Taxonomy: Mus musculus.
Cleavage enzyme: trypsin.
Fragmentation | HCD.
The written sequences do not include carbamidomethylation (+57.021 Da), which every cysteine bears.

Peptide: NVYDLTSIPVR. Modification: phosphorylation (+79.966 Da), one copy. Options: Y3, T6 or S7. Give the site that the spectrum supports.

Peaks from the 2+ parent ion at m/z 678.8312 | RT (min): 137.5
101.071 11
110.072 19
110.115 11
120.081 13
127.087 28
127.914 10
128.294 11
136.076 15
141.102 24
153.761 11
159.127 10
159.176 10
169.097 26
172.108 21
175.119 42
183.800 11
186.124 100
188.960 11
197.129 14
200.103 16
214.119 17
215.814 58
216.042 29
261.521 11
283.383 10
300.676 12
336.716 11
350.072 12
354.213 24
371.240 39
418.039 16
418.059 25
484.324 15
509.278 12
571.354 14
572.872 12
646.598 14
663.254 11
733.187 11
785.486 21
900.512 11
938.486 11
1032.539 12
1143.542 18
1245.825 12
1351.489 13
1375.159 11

Localization to Y3 is in line with y_7 at 785.486 and y_8 at 900.512; localization to T6 is not. Supporting ion data: y_5 at 571.354, y_7 at 785.486 and y_8 at 900.512. Fit: Y3, not S7. It is on Y3, making the peptide NVY[Phospho]DLTSIPVR.

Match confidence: almost certain
Marked peaks:
Imm-Y	136.076
y_1	175.119
a_2	186.124
b_2	214.119
Imm-Y(ph)	216.042
y_3-NH3	354.213
y_3	371.240
y_4	484.324
y_5	571.354
y_7	785.486
y_8	900.512
y_9	1143.542